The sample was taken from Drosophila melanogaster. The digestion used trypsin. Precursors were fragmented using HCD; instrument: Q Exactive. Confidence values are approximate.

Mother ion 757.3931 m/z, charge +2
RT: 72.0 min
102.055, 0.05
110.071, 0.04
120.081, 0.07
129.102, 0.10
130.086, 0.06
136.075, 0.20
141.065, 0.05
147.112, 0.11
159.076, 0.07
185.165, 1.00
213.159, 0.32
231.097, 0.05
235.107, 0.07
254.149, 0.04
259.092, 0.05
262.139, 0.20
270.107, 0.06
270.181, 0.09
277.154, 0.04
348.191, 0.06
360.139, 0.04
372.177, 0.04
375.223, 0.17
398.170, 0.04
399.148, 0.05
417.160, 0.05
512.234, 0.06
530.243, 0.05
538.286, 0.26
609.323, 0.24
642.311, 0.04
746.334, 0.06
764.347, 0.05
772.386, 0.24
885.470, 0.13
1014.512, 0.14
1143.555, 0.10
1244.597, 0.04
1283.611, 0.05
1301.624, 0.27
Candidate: VLGTEELYAYLDK
Conf.: 99%
PTMs: none
Cleavages seen: 11 of 12
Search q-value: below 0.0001
Protein's organism: Drosophila melanogaster
Precursor neutral mass: 1512.772 Da
Fragment annotation: 147.112 y1 +K | 262.139 y2 +D | 375.223 y3 +L | 538.286 y4 +Y | 609.323 y5 +A | 772.386 y6 +Y | 885.470 y7 +L | 1014.512 y8 +E | 1143.555 y9 +E | 1244.597 y10 +T | 1301.624 y11 +G | 213.159 b2 +VL | 270.181 b3 +G | 129.102 y1-H2O | 130.086 y1-NH3 | 1283.611 y11-H2O | 642.311 y11-H2O²⁺ | 185.165 a2 | 141.065 GT-H2O internal | 159.076 GT internal | 231.097 TE internal | 235.107 YA internal | 259.092 EE internal | 277.154 LY internal | 348.191 LYA internal | 360.139 TEE internal | 372.177 EEL internal | 398.170 YAY internal | 417.160 GTEE internal | 102.055 Imm-E | 136.075 Imm-Y